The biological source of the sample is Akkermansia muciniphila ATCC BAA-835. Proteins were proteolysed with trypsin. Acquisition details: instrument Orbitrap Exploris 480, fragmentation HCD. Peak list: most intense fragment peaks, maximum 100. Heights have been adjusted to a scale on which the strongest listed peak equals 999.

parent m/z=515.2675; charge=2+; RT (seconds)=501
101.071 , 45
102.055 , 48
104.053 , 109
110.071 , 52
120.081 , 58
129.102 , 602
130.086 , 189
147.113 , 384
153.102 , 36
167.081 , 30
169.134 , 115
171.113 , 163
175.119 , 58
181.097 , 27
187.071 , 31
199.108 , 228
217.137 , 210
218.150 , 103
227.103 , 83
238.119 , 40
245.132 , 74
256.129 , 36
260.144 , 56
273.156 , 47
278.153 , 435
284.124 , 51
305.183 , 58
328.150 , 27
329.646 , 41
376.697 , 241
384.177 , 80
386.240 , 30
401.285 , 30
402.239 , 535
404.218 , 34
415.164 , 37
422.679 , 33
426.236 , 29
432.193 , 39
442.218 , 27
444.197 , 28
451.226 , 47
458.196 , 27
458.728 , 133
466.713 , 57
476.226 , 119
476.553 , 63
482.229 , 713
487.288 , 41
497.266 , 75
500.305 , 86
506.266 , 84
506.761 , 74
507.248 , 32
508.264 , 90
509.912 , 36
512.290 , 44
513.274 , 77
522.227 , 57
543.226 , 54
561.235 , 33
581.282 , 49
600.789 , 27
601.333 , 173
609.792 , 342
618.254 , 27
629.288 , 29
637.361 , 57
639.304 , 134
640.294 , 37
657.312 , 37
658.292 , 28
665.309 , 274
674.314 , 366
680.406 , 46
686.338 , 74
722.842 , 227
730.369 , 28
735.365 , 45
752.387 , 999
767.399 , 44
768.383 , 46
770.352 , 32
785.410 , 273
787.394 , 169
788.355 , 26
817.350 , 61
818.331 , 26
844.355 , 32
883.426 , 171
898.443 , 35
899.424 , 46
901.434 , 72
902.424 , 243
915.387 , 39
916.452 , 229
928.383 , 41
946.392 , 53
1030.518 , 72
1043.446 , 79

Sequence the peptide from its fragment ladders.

The 2+ precursor at m/z 515.2675 corresponds to a neutral mass of 1028.520 Da.

y series read C-terminus first; origin at water plus a proton (19.018):
y1 147.113: +128.095 = K
y2 278.153: +131.040 = M
y? 686.338: +408.185 = a gap, not read here
y? 785.410: +99.072 = V
y? 916.452: +131.042 = M
Step from the last y ion to MH+: 113.08 = L/I

b series, read from the N-terminus, starting from a proton (1.007):
b2 245.132: +244.125 = possibly F + P, or L/I + M
b4 500.305: +255.173 = possibly R + V
b5 637.361: +137.056 = H
b6 752.387: +115.026 = D
b7 883.426: +131.039 = M
Gap between the last b ion and the whole peptide (MH+, less water): 128.09 = K

Across the two ladders, b 500.305 to the complement of y 686.338: 156.11 = R

Matched peptide: IMVRHDMK. Calculated mass: 1028.526 Da. Caveat: nothing in these steps tells L from I.

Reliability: fairly high
Peaks accounted for:
  752.387 b6
  129.102 y1-H2O
  278.153 y2
  147.113 y1
  785.410 y6
  376.697 b6^2+
  916.452 y7
  217.137 a2
  130.086 y1-NH3
  883.426 b7
  458.728 y7^2+
  104.053 Imm-M
  508.264 internal-VRHD
  500.305 b4
  506.266 precursor-H2O^2+
  245.132 b2
  686.338 y5
  506.761 precursor-NH3^2+
  637.361 b5
  260.144 y2-H2O
  110.071 Imm-H
  768.383 y6-NH3
  899.424 y7-NH3
  735.365 b6-NH3
  767.399 y6-H2O
  898.443 y7-H2O
  442.218 b7^2+
Looks chimeric with: TPEGMKDGEAQPSAK/3 at m/z 515.91, with b2 199.108, y2 218.150, y3 305.183, b3 328.150, y6 601.333, y7 730.369, y8 787.394, y9 902.424, y10 1030.518